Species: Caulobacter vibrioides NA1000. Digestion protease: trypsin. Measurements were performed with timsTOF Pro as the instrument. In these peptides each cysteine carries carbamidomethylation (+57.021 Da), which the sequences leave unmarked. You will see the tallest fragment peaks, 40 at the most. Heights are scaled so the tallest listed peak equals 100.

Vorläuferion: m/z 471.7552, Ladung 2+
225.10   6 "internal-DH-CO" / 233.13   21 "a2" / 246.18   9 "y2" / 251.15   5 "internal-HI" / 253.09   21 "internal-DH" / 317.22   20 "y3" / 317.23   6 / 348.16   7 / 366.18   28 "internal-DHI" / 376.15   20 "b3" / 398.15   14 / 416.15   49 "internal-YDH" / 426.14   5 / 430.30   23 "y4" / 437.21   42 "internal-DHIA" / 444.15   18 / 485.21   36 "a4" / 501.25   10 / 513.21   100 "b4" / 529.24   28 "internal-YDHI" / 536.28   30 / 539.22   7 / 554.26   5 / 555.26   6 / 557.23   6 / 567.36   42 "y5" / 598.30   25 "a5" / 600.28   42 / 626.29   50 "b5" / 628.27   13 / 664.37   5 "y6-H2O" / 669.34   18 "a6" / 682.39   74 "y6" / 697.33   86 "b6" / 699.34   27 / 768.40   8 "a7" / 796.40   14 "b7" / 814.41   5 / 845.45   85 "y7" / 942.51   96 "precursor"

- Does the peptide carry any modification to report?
  Negative.

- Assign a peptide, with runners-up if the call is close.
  {"PYDHIAVK": "near certain, 99%"}

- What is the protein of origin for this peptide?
  Carbamoyl phosphate synthase large chain (carB, Q9A4D6), residues 900 to 907.

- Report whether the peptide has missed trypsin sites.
  It has none.

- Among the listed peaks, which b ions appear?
  b3, b4, b5, b6 and b7.